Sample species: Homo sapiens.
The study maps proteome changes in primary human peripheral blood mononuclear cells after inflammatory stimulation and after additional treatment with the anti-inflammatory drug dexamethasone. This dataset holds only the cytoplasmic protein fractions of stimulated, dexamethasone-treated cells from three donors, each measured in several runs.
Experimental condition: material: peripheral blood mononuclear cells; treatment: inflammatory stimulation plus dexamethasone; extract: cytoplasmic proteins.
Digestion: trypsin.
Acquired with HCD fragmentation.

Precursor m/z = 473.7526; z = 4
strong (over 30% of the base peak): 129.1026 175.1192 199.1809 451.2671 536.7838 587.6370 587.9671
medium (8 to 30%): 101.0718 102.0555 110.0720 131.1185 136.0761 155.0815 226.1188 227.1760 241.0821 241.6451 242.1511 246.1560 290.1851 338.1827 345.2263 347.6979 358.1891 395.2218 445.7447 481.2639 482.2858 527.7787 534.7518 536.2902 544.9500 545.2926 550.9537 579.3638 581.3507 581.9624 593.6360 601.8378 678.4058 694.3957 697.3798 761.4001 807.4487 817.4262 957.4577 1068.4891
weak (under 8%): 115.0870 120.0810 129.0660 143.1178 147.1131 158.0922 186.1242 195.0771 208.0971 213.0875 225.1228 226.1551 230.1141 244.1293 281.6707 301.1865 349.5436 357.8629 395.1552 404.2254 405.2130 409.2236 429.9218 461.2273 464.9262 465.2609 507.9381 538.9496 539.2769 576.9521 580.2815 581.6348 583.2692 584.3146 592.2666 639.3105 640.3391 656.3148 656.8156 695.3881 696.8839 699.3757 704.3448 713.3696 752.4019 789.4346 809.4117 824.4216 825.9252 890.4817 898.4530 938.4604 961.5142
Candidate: IQEELRGKEDDKIYR (prob. 0.99)
Chemical formula: C81H134N24O28
Precursor error: +0.7 ppm
Share of listed intensity explained: 28%
Bond coverage: 12 of 14
Protein match: E3 ubiquitin-protein ligase RNF113A (RNF113A, O15541)
Residues: 140-154
Protein's organism: Homo sapiens
Precursor neutral mass: 1890.981 Da
Residues whose order the peaks leave open: R6-K8
Peak identities: 175.1192 y1, 338.1827 y2, 451.2671 y3, 579.3638 y4, 290.1851 y4²⁺, 694.3957 y5, 347.6979 y5²⁺, 809.4117 y6, 405.2130 y6²⁺, 938.4604 y7, 640.3391 y10²⁺, 696.8839 y11²⁺, 464.9262 y11³⁺, 761.4001 y12²⁺, 507.9381 y12³⁺, 825.9252 y13²⁺, 550.9537 y13³⁺, 593.6360 y14³⁺, 242.1511 b2, 158.0922 y1-NH3, 281.6707 y4-NH3²⁺, 225.1228 b2-NH3, 752.4019 b6-NH3, 101.0718 imm. Q, 102.0555 imm. E, 136.0761 imm. Y, 465.2609 y11³⁺+i, 697.3798 y11²⁺+i